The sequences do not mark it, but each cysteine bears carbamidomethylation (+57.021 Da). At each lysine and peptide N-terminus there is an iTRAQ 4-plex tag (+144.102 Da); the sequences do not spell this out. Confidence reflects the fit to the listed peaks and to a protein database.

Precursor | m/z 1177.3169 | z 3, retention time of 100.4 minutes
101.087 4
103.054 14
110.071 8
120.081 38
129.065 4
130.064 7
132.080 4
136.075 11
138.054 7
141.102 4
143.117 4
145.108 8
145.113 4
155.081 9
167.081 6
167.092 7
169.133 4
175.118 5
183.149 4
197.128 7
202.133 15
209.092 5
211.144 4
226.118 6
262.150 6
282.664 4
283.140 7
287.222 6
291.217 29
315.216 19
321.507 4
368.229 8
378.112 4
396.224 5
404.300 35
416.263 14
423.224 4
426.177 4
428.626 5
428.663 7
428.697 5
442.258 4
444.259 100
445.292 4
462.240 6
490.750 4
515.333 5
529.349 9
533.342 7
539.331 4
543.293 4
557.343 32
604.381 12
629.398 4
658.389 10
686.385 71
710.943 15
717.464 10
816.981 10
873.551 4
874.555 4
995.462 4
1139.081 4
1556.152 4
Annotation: [(120.081, "imm. F"), (129.065, "int GA"), (145.108, "tag ion"), (155.081, "int PG"), (202.133, "b1"), (226.118, "int PGA"), (283.140, "int PGAG"), (287.222, "a2"), (291.217, "y1"), (315.216, "b2"), (396.224, "int PGAGL"), (404.300, "y2"), (416.263, "a3"), (444.259, "b3"), (515.333, "y3-18"), (529.349, "a4"), (533.342, "y3"), (539.331, "b4-18"), (543.293, "int PGAGLF"), (557.343, "b4"), (604.381, "y4"), (658.389, "a5"), (686.385, "b5"), (710.943, "y10^2+"), (717.464, "y5"), (816.981, "y12^2+"), (873.551, "y7"), (874.555, "y7 isotope")]
Possible peptides:
1. GLELEPGAGLFVAQAGGADPDKFQGVIAELK [0.90]
Calculated mass: 3528.9194 Da | Mass error: +2.7 ppm | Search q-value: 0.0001 | Source protein: Collagen alpha-1(XVIII) chain (COL18A1, P39060)

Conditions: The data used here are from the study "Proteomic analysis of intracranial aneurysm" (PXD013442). The sample derives from Homo sapiens. Recorded for this sample: material: brain vessel tissue; groups in itraq mix: control and three intracranial aneurysm subgroups (pooled). The protein sample was treated with trypsin for digestion. Instrument = LTQ Orbitrap; fragmentation = HCD.